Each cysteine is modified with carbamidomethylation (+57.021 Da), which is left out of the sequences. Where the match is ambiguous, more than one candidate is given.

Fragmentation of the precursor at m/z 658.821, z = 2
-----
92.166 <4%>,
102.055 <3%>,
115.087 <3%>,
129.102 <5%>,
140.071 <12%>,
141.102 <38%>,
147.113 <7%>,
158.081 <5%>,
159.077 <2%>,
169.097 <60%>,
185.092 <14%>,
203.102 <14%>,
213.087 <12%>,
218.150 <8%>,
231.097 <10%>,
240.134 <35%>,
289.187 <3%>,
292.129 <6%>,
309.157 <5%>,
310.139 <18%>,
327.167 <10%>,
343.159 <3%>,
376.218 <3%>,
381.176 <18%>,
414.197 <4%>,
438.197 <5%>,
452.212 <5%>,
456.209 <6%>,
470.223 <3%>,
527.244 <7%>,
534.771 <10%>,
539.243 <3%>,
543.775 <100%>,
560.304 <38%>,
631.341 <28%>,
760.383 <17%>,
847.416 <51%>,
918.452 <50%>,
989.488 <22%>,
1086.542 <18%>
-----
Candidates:
1. ETPAASEAPSSAAK, secure
Molecular formula: C54H89N15O23; Matched intensity: 94%; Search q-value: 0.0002; Organism: Mus musculus
Fragment assignments: 102.06: a1, 129.10: y1-H2O, 141.10: PA-CO internal, 147.11: y1, 159.08: AS internal, 169.10: PA internal, 185.09: PS internal, 203.10: a2, 213.09: b2-H2O, 218.15: y2, 231.10: b2, 240.13: PAA internal, 289.19: y3, 310.14: b3-H2O, 327.17: PAAS internal, 343.16: APSS internal, 376.22: y4, 381.18: b4-H2O, 414.20: PSSAA internal, 452.21: b5-H2O, 456.21: PAASE internal, 470.22: b5, 527.24: PAASEA internal, 534.77: y12-H2O^2, 539.24: b6-H2O, 543.78: y12^2, 560.30: y6, 631.34: y7, 760.38: y8, 847.42: y9, 918.45: y10, 989.49: y11, 1086.54: y12

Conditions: Sample source (organism): Mus musculus. The sample: material: brain tryptic digest; dose: 500 ng peptide injected. Protease used: trypsin. How were the spectra acquired? On Q Exactive, using HCD.